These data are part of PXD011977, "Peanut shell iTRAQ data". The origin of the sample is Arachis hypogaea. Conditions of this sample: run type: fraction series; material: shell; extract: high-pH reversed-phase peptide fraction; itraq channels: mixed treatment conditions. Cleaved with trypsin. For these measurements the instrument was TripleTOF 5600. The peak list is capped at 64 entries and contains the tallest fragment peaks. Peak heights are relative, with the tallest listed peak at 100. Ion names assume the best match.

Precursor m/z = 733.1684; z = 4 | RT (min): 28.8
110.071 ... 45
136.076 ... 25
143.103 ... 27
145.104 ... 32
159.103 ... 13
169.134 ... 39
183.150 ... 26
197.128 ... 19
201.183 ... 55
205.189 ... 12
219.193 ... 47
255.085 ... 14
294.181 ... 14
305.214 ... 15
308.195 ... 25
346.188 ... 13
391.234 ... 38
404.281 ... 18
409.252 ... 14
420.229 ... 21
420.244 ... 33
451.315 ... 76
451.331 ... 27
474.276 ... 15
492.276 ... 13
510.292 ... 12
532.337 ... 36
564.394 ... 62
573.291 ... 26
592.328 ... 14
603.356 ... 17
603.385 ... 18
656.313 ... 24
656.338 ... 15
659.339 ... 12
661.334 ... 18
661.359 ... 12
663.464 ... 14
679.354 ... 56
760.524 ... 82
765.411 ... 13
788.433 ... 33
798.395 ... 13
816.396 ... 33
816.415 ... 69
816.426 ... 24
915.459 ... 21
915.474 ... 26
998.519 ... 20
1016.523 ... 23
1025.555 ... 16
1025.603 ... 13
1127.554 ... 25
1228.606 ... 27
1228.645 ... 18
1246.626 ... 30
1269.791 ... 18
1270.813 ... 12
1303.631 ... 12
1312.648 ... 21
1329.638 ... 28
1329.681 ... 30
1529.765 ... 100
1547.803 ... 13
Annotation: H immonium = 110.071, internal-PV-CO = 169.134, internal-PV = 197.128, cleaved tag = 305.214, internal-LPP = 308.195, b1 = 420.244, y1 = 451.315, internal-PPITT = 510.292, y2 = 564.394, b8 2+ = 573.291, b3 = 592.328, b4-H2O = 661.334, y3 = 663.464, b4 = 679.354, y4 = 760.524, b5-H2O = 798.395, b5 = 816.415, b6 = 915.474, b7-H2O = 998.519, b7 = 1016.523, b8-H2O = 1127.554, b9-H2O = 1228.606, b9 = 1246.626, y9 = 1269.791, b10-H2O = 1329.638, b12-H2O = 1529.765, b12 = 1547.803
Assignment: [iTRAQ8plex]-DATSHVTETTVTLPPITTPVIK[iTRAQ8plex] - very high
Theoretical neutral mass: 2928.6633 Da
Error: -6.4 ppm
Intensity explained: 54%